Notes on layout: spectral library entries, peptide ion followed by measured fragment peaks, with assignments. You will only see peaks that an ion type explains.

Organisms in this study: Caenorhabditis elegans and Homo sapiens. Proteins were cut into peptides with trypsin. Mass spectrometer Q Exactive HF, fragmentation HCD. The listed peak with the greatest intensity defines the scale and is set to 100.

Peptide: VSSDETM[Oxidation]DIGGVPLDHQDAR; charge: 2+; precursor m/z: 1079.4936
175.119 9 y1
187.108 4 b2
245.077 3 int(DE)
246.156 47 y2
249.092 3 int(TM[Oxidation])
290.099 4 int(SSD)
332.109 3 int(SDE)
361.182 7 y3
364.117 8 int(TM[Oxidation]D)
376.155 2 int(M[Oxidation]DI)
389.167 4 b4
419.138 5 int(SSDE)
477.204 3 int(TM[Oxidation]DI)
489.242 9 y4
493.161 3 int(DETM[Oxidation])
500.201 3 b5-H2O
518.207 5 b5
601.247 5 b6-H2O
619.259 3 b6
626.301 57 y5
702.298 3 b7-CH4SO
706.313 6 int(PLDHQD)
741.331 12 y6
748.281 3 b7-H2O
817.323 4 b8-CH4SO
854.406 3 y7
863.306 3 b8-H2O
881.314 10 b8
933.452 6 y8-H2O
934.439 4 y8-NH3
951.465 100 y8
976.384 2 b9-H2O
994.403 3 b9
1029.960 2 y19 2+
1047.498 9 precursor-CH4SO 2+
1050.527 7 y9
1107.559 14 y10
1146.561 3 y11-H2O
1147.538 4 y11-NH3
1164.577 60 y11
1277.657 18 y12
1392.683 14 y13
1475.719 6 y14-CH4SO
1539.708 3 y14
1848.824 3 b18-CH4SO
Conf.: 0.99

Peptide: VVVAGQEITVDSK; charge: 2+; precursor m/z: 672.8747
101.071 22 Q immonium
102.056 25 E immonium
129.102 73 y1-H2O
130.087 38 y1-NH3
147.113 68 y1
171.149 86 a2
199.144 100 b2
228.135 33 int(VAG)
234.145 18 y2
298.212 23 b3
349.173 15 y3
549.288 20 y5
976.497 23 y9
1047.531 20 y10
1146.601 17 y11
Conf.: 0.99